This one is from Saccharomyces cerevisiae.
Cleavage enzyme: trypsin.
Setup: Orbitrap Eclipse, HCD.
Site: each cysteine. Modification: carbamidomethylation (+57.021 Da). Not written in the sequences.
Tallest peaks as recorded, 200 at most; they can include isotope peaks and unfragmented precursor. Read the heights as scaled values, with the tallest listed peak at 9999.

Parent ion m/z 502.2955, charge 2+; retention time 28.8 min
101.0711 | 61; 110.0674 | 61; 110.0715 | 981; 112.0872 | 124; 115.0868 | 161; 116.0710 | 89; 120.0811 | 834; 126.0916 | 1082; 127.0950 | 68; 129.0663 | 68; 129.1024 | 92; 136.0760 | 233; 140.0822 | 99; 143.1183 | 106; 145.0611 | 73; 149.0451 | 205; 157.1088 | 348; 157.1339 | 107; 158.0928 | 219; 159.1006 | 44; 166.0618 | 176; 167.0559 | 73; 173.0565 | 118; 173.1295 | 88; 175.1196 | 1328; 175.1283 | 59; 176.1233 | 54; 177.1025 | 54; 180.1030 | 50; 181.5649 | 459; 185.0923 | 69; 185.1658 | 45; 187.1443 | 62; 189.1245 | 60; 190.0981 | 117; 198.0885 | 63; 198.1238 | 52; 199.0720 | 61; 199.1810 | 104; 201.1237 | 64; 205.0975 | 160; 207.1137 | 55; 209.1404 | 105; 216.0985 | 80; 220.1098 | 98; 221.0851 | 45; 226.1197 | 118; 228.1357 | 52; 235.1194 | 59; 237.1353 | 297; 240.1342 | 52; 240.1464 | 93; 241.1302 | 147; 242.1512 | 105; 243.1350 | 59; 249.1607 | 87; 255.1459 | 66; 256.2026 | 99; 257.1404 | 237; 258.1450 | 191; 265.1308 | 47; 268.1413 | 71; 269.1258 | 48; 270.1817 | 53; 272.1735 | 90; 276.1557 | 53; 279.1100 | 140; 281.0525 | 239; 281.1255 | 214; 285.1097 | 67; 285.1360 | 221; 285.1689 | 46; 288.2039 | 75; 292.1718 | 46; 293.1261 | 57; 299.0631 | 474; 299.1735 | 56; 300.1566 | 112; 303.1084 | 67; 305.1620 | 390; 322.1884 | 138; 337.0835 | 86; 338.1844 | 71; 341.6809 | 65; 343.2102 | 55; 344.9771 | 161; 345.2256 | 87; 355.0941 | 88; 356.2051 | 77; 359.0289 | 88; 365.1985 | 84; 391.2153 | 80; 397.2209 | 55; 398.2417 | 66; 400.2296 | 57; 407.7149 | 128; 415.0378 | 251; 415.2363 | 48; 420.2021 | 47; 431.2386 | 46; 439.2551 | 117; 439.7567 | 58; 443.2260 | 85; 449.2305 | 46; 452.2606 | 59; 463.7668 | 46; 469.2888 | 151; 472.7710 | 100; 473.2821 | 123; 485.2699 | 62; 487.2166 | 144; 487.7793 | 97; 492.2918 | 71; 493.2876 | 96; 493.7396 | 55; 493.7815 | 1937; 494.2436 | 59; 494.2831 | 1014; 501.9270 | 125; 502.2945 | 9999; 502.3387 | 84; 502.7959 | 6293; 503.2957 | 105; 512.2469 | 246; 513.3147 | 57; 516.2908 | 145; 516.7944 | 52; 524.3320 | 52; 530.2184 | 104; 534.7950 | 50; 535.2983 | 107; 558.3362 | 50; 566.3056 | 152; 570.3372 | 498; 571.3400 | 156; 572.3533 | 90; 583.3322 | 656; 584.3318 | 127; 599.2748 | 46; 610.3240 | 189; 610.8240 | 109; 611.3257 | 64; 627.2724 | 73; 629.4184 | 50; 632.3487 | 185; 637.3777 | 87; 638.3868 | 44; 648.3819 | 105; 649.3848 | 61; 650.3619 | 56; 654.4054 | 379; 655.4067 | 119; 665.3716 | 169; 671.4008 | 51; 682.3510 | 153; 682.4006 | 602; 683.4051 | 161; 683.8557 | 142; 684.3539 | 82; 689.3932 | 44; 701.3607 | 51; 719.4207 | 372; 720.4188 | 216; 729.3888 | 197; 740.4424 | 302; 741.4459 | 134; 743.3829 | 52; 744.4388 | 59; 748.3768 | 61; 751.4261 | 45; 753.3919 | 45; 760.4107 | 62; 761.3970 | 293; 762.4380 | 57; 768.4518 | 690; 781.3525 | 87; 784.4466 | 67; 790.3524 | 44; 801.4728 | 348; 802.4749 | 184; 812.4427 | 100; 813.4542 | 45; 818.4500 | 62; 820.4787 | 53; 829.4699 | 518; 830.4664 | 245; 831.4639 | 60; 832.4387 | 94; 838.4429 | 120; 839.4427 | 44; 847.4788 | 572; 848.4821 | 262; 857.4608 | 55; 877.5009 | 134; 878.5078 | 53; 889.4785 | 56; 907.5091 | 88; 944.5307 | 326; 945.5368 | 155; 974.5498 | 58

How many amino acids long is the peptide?
8 residues long.

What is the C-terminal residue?
Residue: arginine (R).

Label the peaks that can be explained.
175.1196 (y1); 322.1884 (y2); 535.2983 (y4); 648.3819 (y5); 719.4207 (y6); 847.4788 (y7); 285.1689 (b2); 356.2051 (b3); 469.2888 (b4); 583.3322 (b5); 292.1718 (b5^2); 682.4006 (b6); 829.4699 (b7); 415.2363 (b7^2); 157.1088 (y1-18); 158.0928 (y1-17); 305.1620 (y2-17); 268.1413 (b2-17); 452.2606 (b4-17); 566.3056 (b5-17); 665.3716 (b6-17); 812.4427 (b7-17); 654.4054 (a6); 801.4728 (a7); 493.2876 (p-18^2); 493.7815 (p-17^2); 502.2945 (p^2); 299.1735 (int ALN); 398.2417 (int ALNV); 101.0711 (immonium Q); 112.0872 (immonium R-17); 120.0811 (immonium F); 176.1233 (y1 iso1); 494.2831 (p-17^2 iso1); 502.7959 (p^2 iso1); 503.2957 (p^2 iso2); 584.3318 (b5 iso1); 649.3848 (y5 iso1); 655.4067 (a6 iso1); 683.4051 (b6 iso1); 720.4188 (y6 iso1); 802.4749 (a7 iso1); 830.4664 (b7 iso1); 831.4639 (b7 iso2); 848.4821 (y7 iso1)

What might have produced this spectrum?
RQALNVFR
Probability correct: 0.99

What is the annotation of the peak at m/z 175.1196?
m/z 175.1196 is due to y1, that is, the last residue (R), charge 1+.

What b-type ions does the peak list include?
b2, b3, b4, b5, b6 and b7.

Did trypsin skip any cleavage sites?
Yes; the enzyme missed 1, after R1.